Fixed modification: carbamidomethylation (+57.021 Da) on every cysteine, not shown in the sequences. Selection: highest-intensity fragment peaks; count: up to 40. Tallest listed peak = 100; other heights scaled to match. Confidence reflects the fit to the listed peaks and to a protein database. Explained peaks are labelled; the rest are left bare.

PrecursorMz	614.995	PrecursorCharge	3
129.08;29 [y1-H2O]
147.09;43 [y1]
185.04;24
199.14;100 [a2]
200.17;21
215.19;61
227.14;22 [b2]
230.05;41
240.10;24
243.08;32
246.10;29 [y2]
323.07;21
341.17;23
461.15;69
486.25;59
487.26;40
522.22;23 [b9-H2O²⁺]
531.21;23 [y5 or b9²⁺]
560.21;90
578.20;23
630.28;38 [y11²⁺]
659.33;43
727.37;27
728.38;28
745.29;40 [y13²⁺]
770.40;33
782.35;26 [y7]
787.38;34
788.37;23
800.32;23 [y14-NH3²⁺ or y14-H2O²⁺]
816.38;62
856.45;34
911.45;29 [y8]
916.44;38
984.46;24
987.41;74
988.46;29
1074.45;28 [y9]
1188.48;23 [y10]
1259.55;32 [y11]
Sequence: LIQTQANYENHSVVVK
Posterior probability: 99%
Modified residues: none
Elemental formula: C81H131N23O26
Calculated monoisotopic mass: 1841.9636 Da
Share of listed intensity explained: 34%
Bond coverage: 9 of 15
Order not fixed by the main ion series: T4-Q5, N10-V14

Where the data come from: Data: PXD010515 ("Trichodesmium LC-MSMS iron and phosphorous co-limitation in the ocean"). Sample: Trichodesmium erythraeum IMS101. Sample conditions: strain: IMS101. Proteolytic enzyme: trypsin. The spectra were recorded on Orbitrap Fusion. Fragment masses are of low resolution, good to about 0.5 m/z.